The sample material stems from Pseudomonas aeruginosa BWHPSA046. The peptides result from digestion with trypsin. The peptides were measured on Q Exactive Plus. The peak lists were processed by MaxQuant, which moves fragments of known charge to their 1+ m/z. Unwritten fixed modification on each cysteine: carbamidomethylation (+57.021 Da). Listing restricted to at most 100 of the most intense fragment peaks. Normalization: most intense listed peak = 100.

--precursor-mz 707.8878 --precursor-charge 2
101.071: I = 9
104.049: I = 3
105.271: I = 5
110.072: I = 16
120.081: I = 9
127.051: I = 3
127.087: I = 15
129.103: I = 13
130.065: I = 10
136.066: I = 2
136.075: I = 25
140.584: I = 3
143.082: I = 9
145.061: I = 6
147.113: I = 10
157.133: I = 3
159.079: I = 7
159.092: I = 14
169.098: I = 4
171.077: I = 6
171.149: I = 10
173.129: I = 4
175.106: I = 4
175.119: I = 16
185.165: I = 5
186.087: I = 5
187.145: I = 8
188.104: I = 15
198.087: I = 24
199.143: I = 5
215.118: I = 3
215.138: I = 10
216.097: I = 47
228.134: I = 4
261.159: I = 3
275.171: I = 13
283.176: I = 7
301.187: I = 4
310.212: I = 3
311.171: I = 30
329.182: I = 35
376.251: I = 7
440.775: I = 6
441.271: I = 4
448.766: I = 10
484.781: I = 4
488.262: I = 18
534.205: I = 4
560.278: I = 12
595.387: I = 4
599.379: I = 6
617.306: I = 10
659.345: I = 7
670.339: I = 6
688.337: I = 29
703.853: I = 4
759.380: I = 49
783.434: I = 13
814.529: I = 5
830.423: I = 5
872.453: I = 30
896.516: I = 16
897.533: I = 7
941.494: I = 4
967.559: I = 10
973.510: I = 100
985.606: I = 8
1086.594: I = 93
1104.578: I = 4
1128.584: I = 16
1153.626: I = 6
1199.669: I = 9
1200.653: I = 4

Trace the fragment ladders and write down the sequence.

Converting the precursor at m/z 707.8878 (2+) to neutral mass gives 1413.761 Da.

From a start of water plus a proton (19.018), the y ions read from the C-terminal end:
y1 147.113: +128.095 = K
y 488.262: +341.149 = a gap that this step does not resolve
y 617.306: +129.044 = E
y 688.337: +71.031 = A
y 759.380: +71.043 = A
y 872.453: +113.073 = L/I
y 973.510: +101.057 = T
y 1086.594: +113.084 = L/I
y 1199.669: +113.075 = L/I
From the final y ion to the full peptide (MH+): 215.10 = a gap that could be N + T, or Q + S

b ions: N-terminus first, starting mass one proton (1.007):
b2 216.097: +215.090 = a gap that could be N + T, or Q + S
b3 329.182: +113.085 = L/I

Result: (215.090 Da)LLTLAAE(341.149 Da)K, incomplete where a mass is shown. Any L could be I.

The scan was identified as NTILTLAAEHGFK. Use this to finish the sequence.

215.090 Da is NT, whose residues add up to 215.091.
341.149 Da is HGF, whose residues add up to 341.149.
The whole peptide comes to 1413.762 Da, against 1413.761 measured.

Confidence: 99%
Peak identities: 147.113 -> y1 +K | 488.262 -> y4 +HGF | 617.306 -> y5 +E | 688.337 -> y6 +A | 759.380 -> y7 +A | 872.453 -> y8 +L | 973.510 -> y9 +T | 1086.594 -> y10 +L | 1199.669 -> y11 +I | 216.097 -> b2 +NT | 329.182 -> b3 +I | 129.103 -> y1-H2O | 670.339 -> y6-H2O | 198.087 -> b2-H2O | 311.171 -> b3-H2O | 1104.578 -> b11-NH3 | 188.104 -> a2 | 301.187 -> a3 | 143.082 -> int(AA) | 187.145 -> int(TI-CO) | 215.138 -> int(TI) | 110.072 -> imm(H) | 120.081 -> imm(F)